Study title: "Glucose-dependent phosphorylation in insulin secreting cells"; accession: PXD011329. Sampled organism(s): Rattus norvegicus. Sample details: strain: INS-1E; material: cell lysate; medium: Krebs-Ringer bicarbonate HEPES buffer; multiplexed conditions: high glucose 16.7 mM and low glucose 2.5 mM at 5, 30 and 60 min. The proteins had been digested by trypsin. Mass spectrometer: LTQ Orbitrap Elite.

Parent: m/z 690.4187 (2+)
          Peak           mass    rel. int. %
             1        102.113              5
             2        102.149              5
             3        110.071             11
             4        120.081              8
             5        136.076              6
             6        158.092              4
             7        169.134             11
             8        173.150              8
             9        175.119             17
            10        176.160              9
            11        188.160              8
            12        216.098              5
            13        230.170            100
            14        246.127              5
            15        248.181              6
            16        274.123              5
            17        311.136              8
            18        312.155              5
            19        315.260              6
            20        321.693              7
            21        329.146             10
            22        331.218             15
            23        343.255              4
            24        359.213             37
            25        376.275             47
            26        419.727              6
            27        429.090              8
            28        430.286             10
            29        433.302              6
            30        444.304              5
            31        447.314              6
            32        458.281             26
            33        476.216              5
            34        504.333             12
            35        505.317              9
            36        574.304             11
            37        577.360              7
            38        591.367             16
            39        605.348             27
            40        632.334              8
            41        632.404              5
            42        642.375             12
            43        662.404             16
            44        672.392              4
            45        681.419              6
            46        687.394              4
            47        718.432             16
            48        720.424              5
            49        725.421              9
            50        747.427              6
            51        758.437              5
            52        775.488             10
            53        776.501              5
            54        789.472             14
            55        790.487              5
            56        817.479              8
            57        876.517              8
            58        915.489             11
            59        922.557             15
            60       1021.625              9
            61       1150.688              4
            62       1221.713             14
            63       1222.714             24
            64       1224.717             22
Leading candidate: [TMT6plex]-EVFLASQK[TMT6plex]
Estimated probability: 0.99
Molecular formula: C58[13C]8H108N12[15N]2O17
Protein's organism: Rattus norvegicus
Precursor neutral mass: 1378.823 Da
Residues whose order the peaks leave open: none
Annotated peaks: [(376.275, "y1 +K[TMT6plex]"), (504.333, "y2 +Q"), (591.367, "y3 +S"), (662.404, "y4 +A"), (775.488, "y5 +L"), (922.557, "y6 +F"), (1021.625, "y7 +V"), (359.213, "b1 +[TMT6plex]-E"), (458.281, "b2 +V"), (605.348, "b3 +F"), (718.432, "b4 +L"), (789.472, "b5 +A"), (331.218, "a1"), (430.286, "a2"), (577.360, "a3"), (681.419, "p-H2O++"), (120.081, "imm(F)"), (230.170, "intact tag")]